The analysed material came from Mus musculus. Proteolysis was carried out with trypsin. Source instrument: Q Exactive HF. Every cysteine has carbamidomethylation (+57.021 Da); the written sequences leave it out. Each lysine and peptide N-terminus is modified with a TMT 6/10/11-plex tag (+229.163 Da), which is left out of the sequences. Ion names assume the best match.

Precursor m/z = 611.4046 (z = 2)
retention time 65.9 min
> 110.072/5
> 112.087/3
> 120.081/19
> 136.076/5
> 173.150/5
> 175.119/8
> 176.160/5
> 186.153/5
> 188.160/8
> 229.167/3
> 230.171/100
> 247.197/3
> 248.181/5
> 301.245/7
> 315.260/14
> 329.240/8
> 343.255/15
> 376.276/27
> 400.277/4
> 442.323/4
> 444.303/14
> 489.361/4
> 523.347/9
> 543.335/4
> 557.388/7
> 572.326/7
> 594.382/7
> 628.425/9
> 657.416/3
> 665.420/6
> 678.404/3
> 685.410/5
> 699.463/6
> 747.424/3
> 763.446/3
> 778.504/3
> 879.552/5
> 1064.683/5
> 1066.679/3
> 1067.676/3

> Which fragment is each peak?
y1 +K 376.28
y2 +F 523.35
y3 +A 594.38
y4 +A 665.42
y5 +L 778.50
y6 +T 879.55
b1 +I 343.26
b2 +T 444.30
b3 +L 557.39
b4 +A 628.43
b5 +A 699.46
a1 315.26
imm F 120.08
intact tag 230.17

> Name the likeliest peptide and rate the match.
#1 ITLAAFK (0.99)

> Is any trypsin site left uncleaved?
Missed sites: 0.

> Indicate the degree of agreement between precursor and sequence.
Computed m/z 611.4022, giving +3.9 ppm error.